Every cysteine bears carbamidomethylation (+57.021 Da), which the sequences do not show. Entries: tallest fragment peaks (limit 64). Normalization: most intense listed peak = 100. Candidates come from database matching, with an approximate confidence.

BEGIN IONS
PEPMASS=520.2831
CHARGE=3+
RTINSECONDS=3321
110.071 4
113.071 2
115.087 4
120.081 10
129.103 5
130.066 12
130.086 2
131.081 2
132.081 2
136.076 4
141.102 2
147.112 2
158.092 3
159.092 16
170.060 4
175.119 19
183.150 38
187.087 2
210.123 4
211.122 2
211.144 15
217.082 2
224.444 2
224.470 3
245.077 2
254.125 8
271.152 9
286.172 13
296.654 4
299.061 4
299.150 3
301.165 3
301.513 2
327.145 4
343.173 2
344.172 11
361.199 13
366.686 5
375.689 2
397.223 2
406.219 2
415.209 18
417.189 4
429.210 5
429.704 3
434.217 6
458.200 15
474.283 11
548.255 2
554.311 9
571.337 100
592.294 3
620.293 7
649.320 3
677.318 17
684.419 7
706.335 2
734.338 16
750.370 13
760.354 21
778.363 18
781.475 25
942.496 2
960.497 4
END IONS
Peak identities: Y immonium 136.076, y(1)-NH3 158.092, W immonium 159.092, y(1) 175.119, PL-CO internal 183.150, PL internal 211.144, b(2)-NH3 254.125, b(2) 271.152, y(4)²⁺ 286.172, y(2)-NH3 344.172, y(2) 361.199, PIW internal 397.223, a(3) 406.219, b(3)-NH3 417.189, b(7)-H2O²⁺ 429.210, b(7)-NH3²⁺ 429.704, b(3) 434.217, y(3) 474.283, y(4)-NH3 554.311, y(4) 571.337, b(4) 620.293, a(5) 649.320, b(5) 677.318, y(5) 684.419, a(6) 750.370, b(6)-H2O 760.354, b(6) 778.363, y(6) 781.475
Proposed peptides:
* NRYWGTPLPIWR (high)
Precursor error: +4.5 ppm
Explained intensity: 71%
Protein: Isoleucine--tRNA ligase (ileS, A0ABY6I3Z1)
Position in protein: 457-468
Organism: Streptomyces peucetius

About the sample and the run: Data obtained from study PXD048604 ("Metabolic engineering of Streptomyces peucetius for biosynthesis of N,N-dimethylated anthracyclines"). Species sampled: Streptomyces peucetius subsp. caesius. The protein sample was treated with trypsin for digestion. MS2 spectra: HCD, acquired on Q Exactive HF.